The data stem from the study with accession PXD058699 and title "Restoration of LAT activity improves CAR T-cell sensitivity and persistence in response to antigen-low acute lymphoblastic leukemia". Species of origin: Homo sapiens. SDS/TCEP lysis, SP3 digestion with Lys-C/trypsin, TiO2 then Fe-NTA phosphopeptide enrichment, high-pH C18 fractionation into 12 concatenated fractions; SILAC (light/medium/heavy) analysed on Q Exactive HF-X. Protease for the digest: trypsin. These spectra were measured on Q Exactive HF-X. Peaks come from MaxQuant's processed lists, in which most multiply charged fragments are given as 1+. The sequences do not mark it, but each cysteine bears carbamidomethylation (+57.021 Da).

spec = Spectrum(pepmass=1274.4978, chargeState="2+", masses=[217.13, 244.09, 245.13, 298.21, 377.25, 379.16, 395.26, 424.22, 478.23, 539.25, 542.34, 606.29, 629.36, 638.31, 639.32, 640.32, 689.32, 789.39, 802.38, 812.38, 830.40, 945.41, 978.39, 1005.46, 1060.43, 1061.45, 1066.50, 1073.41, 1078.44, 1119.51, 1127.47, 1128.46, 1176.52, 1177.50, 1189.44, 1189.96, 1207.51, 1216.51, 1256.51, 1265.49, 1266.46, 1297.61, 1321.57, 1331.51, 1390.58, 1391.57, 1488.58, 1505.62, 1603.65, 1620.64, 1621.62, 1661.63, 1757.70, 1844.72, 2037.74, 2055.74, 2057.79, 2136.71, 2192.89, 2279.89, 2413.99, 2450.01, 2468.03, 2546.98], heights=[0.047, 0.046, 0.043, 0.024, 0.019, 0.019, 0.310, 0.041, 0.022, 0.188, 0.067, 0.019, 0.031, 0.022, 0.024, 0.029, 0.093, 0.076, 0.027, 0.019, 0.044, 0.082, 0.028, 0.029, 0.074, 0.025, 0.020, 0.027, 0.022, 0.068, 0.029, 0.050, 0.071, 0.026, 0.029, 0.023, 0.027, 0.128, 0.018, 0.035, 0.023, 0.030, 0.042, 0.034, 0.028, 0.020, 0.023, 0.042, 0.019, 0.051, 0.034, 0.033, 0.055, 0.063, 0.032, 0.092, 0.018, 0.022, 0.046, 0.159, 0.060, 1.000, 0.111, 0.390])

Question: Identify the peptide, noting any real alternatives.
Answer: AVSGYQSHDDS[Phospho]SDNSECSFPFK[Label:2H(4)] (good); else AVSGYQSHDDSS[Phospho]DNSECSFPFK[Label:2H(4)] (speculative)

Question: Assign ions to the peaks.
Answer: {"y2": 298.21, "y3": 395.26, "y4": 542.34, "y5": 629.36, "y6": 789.39, "y8": 1005.46, "y9": 1119.51, "y11": 1321.57, "y12": 1488.58, "y20(2+)": 1189.44, "b5": 478.23, "b6": 606.29, "b8": 830.40, "b9": 945.41, "b10": 1060.43, "y3-H2O": 377.25, "y10-H2O": 1216.51, "y12-H3PO4": 1390.58, "y13-H3PO4": 1505.62, "y14-H3PO4": 1620.64, "y15-H3PO4": 1757.70, "y16-H3PO4": 1844.72, "y19-H3PO4": 2192.89, "y20-H3PO4": 2279.89, "b8-H2O": 812.38, "b13-H3PO4": 1331.51, "b16-H3PO4": 1661.63, "b19-H3PO4": 2055.74, "b19-NH3": 2136.71, "a8": 802.38, "parent-H2O(2+)": 1265.49, "internal-YQS": 379.16}

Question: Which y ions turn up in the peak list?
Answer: y2, y3, y4, y5, y6, y8, y9, y11, y12 and y20.